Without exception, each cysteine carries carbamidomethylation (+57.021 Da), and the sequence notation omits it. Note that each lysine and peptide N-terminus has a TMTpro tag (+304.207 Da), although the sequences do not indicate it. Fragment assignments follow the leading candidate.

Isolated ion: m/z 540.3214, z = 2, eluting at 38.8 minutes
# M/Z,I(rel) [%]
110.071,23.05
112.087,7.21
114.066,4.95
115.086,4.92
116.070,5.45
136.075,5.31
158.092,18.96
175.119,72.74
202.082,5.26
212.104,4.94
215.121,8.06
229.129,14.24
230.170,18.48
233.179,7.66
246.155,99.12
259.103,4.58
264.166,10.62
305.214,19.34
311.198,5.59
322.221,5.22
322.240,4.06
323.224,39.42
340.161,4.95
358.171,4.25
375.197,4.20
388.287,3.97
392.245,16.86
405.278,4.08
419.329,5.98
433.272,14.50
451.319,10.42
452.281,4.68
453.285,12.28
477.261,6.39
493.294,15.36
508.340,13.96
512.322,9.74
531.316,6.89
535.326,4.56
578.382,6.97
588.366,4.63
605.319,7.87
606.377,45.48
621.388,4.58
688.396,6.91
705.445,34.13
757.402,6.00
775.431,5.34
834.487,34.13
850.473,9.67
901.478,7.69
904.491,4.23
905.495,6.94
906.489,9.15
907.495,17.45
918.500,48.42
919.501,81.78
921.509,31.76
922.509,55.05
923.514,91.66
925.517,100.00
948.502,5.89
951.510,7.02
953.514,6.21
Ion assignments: y(1) 175.119, y(2) 246.155, y(3) 375.197, y(6) 688.396, b(1) 392.245, b(2) 493.294, b(3) 606.377, b(4) 705.445, b(5) 834.487, y(1)-17 158.092, y(2)-17 229.129, y(3)-17 358.171, b(3)-18 588.366, a(3) 578.382, prec-18^2+ 531.316, imm(R-17) 112.087, cleaved tag 305.214
Possible peptides:
1) STLVEAR | 99%
Mods: only the fixed ones
Elemental formula: C40[13C]7H83N11[15N]2O15
Calculated mass: 1078.6307 Da
Error: -2.3 ppm
Explained intensity: 35%
Observed mass: 1078.628 Da
Order taken from the database: none

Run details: In terms of species, the sample is from Homo sapiens. Cleavage enzyme: trypsin. MS/MS on Orbitrap Exploris 480, fragmentation by HCD.